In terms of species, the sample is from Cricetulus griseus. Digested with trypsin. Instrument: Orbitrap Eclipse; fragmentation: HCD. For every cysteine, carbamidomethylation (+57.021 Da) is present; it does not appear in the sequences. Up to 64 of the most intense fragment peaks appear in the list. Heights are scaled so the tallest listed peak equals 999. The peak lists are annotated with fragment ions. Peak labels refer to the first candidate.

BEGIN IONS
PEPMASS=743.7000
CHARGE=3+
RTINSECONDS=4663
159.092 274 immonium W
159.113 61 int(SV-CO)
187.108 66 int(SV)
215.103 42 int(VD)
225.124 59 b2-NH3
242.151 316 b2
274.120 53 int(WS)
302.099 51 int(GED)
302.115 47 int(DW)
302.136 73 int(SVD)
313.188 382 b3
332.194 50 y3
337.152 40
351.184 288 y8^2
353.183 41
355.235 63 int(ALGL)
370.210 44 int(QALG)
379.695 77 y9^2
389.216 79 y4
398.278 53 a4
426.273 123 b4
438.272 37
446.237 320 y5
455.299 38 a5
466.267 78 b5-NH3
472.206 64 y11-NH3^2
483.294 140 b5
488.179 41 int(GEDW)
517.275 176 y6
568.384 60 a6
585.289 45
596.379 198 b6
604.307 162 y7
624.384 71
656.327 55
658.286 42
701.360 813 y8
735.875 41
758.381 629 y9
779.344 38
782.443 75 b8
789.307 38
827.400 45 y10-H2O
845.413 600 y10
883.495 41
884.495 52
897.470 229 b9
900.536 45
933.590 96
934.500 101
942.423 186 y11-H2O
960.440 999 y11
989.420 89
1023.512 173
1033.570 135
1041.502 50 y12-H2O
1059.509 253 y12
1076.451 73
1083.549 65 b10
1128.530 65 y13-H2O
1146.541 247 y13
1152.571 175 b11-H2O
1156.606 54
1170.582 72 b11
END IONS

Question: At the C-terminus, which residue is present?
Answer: The residue is lysine (K).

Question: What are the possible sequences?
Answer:
#1 IQALGLGEDWSVDSGPSAGGGQK [very high]

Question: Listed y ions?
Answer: y3, y4, y5, y6, y7, y8, y9, y10, y11, y12 and y13.

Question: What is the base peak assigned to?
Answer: m/z 960.440 represents y11, namely the last 11 residues (DSGPSAGGGQK), charge 1+.